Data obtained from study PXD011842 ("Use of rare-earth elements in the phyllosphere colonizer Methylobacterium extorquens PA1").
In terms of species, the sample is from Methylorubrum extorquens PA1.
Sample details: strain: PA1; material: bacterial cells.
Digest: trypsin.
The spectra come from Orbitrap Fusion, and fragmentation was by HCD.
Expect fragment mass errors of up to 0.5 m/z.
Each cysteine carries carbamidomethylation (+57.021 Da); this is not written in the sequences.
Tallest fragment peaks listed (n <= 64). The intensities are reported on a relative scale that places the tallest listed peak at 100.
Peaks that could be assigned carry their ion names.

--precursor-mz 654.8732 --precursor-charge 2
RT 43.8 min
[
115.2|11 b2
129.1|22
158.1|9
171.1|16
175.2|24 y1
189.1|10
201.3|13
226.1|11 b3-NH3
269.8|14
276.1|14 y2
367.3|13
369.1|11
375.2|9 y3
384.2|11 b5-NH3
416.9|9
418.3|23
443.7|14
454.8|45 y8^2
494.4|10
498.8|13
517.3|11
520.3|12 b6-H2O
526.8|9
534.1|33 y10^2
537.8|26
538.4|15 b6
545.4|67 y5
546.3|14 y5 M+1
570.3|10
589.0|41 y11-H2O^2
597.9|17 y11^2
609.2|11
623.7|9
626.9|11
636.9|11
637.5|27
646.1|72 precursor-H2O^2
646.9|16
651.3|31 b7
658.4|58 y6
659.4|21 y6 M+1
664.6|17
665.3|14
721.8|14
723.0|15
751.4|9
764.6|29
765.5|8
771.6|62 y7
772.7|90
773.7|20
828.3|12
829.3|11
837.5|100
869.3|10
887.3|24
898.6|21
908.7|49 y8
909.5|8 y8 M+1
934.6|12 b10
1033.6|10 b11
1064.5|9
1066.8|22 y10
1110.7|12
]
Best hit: GGQGTHLLGLVTR (almost certain, 99%)
Mods: none
Theoretical neutral mass: 1307.7310 Da
Mass error: +0.7 ppm
Intensity explained: 48%
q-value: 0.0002
Residues the ladder does not order: G4-T5, G9-L10